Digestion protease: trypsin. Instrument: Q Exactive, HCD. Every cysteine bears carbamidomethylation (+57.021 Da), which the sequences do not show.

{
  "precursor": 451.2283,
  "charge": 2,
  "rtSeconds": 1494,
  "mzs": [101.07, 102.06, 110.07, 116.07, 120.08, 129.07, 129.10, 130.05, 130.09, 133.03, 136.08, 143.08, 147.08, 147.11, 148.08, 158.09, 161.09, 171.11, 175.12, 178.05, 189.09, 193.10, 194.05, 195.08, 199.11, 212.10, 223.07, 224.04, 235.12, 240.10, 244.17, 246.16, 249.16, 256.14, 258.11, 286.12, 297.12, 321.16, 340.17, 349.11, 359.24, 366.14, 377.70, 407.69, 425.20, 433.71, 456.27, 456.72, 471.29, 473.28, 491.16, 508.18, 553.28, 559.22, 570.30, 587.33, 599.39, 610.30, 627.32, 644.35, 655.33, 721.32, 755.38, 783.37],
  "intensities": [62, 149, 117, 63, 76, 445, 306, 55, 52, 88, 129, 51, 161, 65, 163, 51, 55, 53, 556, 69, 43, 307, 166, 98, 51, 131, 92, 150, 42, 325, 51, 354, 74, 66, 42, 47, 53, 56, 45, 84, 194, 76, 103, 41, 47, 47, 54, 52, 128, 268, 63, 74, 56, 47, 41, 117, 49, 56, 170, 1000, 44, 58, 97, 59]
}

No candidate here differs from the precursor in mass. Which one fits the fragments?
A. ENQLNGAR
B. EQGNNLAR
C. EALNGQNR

B, peptide EQGNNLAR.

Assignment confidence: secure, 99%
Fragment matches:
175.12,y1 +R
246.16,y2 +A
359.24,y3 +L
473.28,y4 +N
587.33,y5 +N
644.35,y6 +G
258.11,b2 +EQ
158.09,y1-NH3
570.30,y5-NH3
627.32,y6-NH3
755.38,y7-NH3
240.10,b2-H2O
297.12,b3-H2O
102.06,a1
286.12,internal-GNN
101.07,imm Q